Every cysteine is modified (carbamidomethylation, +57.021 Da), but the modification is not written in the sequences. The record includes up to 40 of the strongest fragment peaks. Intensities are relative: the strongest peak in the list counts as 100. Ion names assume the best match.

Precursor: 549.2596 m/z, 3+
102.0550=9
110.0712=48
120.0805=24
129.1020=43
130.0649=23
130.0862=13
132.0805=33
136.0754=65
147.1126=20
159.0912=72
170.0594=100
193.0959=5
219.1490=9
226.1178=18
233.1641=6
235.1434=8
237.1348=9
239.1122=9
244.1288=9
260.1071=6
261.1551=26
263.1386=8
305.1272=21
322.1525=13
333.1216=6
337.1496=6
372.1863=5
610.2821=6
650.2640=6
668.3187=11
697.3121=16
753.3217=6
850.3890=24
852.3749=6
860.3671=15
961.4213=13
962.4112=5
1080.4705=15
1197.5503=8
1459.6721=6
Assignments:
y1+	147.11
y2+	261.16
y5+	610.28
y6+	697.31
y7+	860.37
y8+	961.42
y10+	1197.55
y12+	1459.67
y1-H2O+	129.10
y1-NH3+	130.09
y2-NH3+	244.13
y3-H2O+	372.19
y9-H2O+	1080.47
a2+	322.15
internal-YV-CO	235.14
internal-VH	237.13
internal-HT	239.11
internal-YV	263.14
E immonium	102.06
H immonium	110.07
Y immonium	136.08
W immonium	159.09
Best candidate: WYVVHTYSGYENK (0.99)
PTMs: none
Elemental formula: C78H104N18O22
Calculated mass: 1644.7573 Da
Precursor mass error: -0.2 ppm
Bond coverage: 8 of 12
Precursor neutral mass: 1644.757 Da

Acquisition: For digestion, trypsin was used. Analysis was carried out on Q Exactive. Charge deconvolution was applied to those fragments whose charge was readable.